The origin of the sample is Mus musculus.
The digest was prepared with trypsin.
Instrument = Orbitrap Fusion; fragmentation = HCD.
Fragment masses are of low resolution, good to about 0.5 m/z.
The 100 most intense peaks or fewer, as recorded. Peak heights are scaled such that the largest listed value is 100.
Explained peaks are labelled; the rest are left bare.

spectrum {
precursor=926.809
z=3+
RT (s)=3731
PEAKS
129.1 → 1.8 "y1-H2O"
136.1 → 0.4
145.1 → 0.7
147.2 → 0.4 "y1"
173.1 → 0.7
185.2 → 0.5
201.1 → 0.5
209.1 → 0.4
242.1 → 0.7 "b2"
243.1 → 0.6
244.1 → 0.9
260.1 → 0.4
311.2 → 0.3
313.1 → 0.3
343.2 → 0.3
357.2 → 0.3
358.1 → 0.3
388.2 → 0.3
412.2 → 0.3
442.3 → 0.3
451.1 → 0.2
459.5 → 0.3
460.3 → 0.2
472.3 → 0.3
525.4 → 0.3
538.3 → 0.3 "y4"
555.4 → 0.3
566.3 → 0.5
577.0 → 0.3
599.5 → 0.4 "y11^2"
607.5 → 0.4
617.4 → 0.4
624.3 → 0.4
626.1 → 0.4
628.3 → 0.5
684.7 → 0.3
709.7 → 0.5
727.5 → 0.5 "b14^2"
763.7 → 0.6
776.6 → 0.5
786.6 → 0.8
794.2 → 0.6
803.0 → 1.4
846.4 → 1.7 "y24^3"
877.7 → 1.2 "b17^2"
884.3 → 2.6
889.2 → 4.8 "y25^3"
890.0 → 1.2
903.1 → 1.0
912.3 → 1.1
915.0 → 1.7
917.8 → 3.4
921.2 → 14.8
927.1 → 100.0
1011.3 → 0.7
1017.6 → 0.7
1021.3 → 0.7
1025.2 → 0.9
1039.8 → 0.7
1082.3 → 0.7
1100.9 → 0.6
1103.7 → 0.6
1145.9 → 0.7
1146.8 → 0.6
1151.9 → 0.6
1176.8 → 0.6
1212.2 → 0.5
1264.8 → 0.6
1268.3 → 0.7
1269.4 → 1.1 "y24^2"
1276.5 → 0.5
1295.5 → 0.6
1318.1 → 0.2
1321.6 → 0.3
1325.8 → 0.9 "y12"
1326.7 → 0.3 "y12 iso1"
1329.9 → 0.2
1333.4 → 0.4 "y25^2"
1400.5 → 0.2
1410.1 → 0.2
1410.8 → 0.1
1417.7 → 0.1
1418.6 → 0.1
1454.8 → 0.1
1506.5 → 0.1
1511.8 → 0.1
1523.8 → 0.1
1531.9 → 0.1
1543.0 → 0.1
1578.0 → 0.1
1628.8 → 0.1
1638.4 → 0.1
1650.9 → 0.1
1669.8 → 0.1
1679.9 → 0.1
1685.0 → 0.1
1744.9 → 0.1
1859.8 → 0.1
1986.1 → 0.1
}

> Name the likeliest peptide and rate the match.
LQQRVEGEVNSGVGQDGSLLSSPFFK (0.99)

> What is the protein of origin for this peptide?
Predicted gene, 58354 (Gm58354, A0AAQ4VMW9), residues 24 to 49.

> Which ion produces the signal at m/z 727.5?
The signal at m/z 727.5 corresponds to b14^2, namely the first 14 residues (LQQRVEGEVNSGVG), charge 2+.

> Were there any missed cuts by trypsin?
Uncut after R4; total 1.

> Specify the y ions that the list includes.
y1, y4, y11, y12, y24 and y25.